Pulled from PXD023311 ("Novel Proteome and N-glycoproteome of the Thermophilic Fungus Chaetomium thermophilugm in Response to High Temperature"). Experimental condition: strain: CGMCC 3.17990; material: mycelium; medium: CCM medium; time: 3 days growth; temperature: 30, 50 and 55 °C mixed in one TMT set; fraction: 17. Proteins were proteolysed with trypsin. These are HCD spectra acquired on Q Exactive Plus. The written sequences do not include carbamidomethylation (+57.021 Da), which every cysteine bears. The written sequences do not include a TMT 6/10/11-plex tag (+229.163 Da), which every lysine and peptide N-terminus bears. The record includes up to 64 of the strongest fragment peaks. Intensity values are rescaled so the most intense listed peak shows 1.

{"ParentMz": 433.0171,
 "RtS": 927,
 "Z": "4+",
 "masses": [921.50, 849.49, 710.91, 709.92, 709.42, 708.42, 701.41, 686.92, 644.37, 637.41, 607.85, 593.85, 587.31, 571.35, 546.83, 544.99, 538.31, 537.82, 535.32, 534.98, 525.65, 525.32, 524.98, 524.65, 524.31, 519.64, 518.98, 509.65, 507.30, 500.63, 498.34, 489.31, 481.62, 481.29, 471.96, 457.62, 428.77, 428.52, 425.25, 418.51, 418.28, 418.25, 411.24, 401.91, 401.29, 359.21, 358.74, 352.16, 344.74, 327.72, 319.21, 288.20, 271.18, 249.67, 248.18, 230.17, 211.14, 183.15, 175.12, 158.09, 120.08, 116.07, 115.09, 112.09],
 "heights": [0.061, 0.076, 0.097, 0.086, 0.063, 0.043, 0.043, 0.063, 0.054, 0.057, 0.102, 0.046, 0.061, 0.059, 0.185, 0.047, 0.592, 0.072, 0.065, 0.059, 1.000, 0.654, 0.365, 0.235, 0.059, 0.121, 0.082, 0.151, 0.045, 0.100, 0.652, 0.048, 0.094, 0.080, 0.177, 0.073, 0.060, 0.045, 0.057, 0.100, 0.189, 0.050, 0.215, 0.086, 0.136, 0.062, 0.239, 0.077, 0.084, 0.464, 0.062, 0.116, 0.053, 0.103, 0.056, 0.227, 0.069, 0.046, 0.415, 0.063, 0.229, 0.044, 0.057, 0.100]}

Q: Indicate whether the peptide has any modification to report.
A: No, nothing to report.

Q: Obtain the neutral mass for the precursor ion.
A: 1728.039 Da, i.e. (m/z − 1.00728) × 4.

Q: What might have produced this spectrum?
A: EKFPDRPLIR
Est. probability: 99%

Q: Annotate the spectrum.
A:
| m/z | ion |
|---|---|
| 498.34 | y4 |
| 538.31 | b5++ |
| 327.72 | y5++ |
| 175.12 | y1 |
| 358.74 | b2++ |
| 120.08 | F immonium |
| 230.17 | intact tag |
| 411.24 | b6+++ |
| 401.29 | y3 |
| 288.20 | y2 |
| 249.67 | y4++ |
| 607.85 | b6-NH3++ |
| 112.09 | R-NH3 immonium |
| 481.62 | b8+++ isotope |
| 518.98 | b9+++ |
| 481.29 | b8+++ |
| 849.49 | y7-NH3 |
| 457.62 | y9+++ |
| 211.14 | internal PL |
| 158.09 | y1-NH3 |
| 319.21 | y5-NH3++ |
| 359.21 | b1 |
| 428.77 | precursor-NH3++++ |
| 637.41 | y5-NH3 |
| 425.25 | y7-NH3++ |
| 271.18 | y2-NH3 |
| 183.15 | internal PL-CO |
| 428.52 | precursor-H2O++++ |
| 507.30 | y8++ |